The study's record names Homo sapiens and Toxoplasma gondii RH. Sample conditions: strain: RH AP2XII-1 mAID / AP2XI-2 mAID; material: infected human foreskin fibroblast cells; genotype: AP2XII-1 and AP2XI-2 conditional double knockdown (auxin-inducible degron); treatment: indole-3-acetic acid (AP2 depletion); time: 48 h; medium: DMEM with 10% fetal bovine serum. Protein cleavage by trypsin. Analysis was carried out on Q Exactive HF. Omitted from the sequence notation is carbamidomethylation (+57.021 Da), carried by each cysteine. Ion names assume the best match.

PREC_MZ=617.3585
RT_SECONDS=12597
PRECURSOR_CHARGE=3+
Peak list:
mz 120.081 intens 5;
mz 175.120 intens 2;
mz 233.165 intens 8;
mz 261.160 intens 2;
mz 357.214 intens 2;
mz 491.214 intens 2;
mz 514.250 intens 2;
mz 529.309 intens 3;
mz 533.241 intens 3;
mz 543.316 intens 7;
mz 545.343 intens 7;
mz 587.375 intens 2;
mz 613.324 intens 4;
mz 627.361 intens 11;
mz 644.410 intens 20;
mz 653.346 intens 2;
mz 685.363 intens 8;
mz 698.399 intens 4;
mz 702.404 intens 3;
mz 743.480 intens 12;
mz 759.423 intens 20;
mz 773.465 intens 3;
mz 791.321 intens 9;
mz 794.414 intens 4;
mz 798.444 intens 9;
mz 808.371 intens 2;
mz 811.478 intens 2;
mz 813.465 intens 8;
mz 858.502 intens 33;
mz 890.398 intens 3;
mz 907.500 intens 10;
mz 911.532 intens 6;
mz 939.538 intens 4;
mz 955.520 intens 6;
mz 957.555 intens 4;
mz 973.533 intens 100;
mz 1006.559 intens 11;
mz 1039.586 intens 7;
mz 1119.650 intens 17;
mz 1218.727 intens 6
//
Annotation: 543.32 [y(5)], 794.41 [y(7)], 907.50 [y(8)], 1006.56 [y(9)], 1119.65 [y(10)], 1218.73 [y(11)], 120.08 [imm(F)]
Peptide call: ATFLAQVIVLNHPGEIK 90%
Chemical formula: C86H140N22O23 | Calculated mass: 1849.0462 Da | Intensity explained: 16% | Bond coverage: 6 of 16 | Protein match: Elongation factor 1-alpha (BN1205_013060, A0A0F7US18) | Position in protein: 324-340 | Organism: Toxoplasma gondii | Precursor neutral mass: 1849.054 Da | Cleavage: one end was not made by the enzyme